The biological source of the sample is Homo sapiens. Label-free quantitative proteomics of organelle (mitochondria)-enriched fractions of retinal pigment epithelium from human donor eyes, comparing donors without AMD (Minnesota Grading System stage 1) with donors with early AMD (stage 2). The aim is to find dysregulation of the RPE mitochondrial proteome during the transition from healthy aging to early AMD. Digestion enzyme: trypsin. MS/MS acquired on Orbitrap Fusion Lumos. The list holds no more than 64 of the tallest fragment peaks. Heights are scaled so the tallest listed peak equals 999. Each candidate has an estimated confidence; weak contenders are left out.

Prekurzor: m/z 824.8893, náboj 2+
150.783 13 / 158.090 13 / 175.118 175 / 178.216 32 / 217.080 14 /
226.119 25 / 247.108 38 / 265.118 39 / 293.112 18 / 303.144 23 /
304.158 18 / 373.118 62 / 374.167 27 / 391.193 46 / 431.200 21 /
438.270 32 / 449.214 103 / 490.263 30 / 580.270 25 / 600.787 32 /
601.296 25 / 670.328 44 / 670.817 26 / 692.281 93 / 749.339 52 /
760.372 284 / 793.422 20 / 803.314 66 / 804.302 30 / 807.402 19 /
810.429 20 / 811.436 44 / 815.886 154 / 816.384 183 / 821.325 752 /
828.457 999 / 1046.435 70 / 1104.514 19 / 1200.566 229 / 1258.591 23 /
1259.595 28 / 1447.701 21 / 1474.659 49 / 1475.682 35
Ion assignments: 175.118 [y1] | 304.158 [y2] | 391.193 [y3] | 490.263 [y4] | 828.457 [y7] | 1200.566 [y10] | 600.787 [y10++] | 760.372 [y12++] | 293.112 [b2] | 449.214 [b3] | 821.325 [b6] | 1046.435 [b8] | 580.270 [b9++] | 1258.591 [b10] | 1474.659 [b12] | 158.090 [y1-NH3] | 374.167 [y3-NH3] | 811.436 [y7-NH3] | 670.328 [y11-NH3++] | 431.200 [b3-H2O] | 803.314 [b6-H2O] | 804.302 [b6-NH3] | 265.118 [a2] | 815.886 [precursor-H2O++] | 816.384 [precursor-NH3++] | 217.080 [int(SE)] | 226.119 [int(PQ)] | 373.118 [int(PC(cam)D)] | 438.270 [int(PQLV)] | 1259.595 [b10 13C]
Possible identities: {"EYRPC(cam)DPQLVSER": 0.99}
PTMs: carbamidomethylation on C5; Formula: C69H109N21O24S; Calculated mass: 1647.7675 Da; Matched intensity: 89%; Bond coverage: 9 of 12; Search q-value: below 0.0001; Measured neutral mass: 1647.764 Da